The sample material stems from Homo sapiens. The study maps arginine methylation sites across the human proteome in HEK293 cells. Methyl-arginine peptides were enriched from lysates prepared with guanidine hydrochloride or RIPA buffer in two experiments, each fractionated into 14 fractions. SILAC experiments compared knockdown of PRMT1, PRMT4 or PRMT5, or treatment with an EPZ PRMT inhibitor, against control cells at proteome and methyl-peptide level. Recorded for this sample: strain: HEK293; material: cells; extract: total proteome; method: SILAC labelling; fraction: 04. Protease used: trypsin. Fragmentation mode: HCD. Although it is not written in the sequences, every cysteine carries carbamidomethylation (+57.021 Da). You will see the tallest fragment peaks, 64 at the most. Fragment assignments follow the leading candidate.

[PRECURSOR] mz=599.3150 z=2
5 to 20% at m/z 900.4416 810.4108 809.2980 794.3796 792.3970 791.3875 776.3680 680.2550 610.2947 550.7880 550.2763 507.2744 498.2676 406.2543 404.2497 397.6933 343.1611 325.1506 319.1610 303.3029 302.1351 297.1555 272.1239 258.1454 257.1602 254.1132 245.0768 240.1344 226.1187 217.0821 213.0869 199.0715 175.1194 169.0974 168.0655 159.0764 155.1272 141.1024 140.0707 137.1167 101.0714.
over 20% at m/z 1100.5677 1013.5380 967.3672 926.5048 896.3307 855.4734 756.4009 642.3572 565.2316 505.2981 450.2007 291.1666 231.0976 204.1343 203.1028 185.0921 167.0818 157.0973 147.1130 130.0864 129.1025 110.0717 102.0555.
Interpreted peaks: y1+ +K = 147.1130, y2+ +G = 204.1343, y3+ +S = 291.1666, y4+ +I = 404.2497, y5+ +T = 505.2981, y6+ +H = 642.3572, y7+ +N = 756.4009, y8+ +V = 855.4734, y9+ +A = 926.5048, y10+ +S = 1013.5380, y10++ = 507.2744, y11+ +S = 1100.5677, y11++ = 550.7880, b2+ +PS = 185.0921, b3+ +S = 272.1239, b4+ +A = 343.1611, b8+ = 794.3796, b8++ = 397.6933, y1-H2O+ = 129.1025, y1-NH3+ = 130.0864, y10-H2O++ = 498.2676, b2-H2O+ = 167.0818, b3-H2O+ = 254.1132, b4-H2O+ = 325.1506, b8-H2O+ = 776.3680, a2+ = 157.0973, internal-SA = 159.0764, internal-SAV-H2O = 240.1344, internal-SAV = 258.1454, H immonium = 110.0717
Best candidate: PSSAVNHTISGK
Estimated confidence: 99%
Modified residues: none
Monoisotopic mass: 1196.6149 Da
Mass error: +0.4 ppm
Matched intensity: 52%
Backbone bonds with an ion: 11 of 11
Observed mass: 1196.615 Da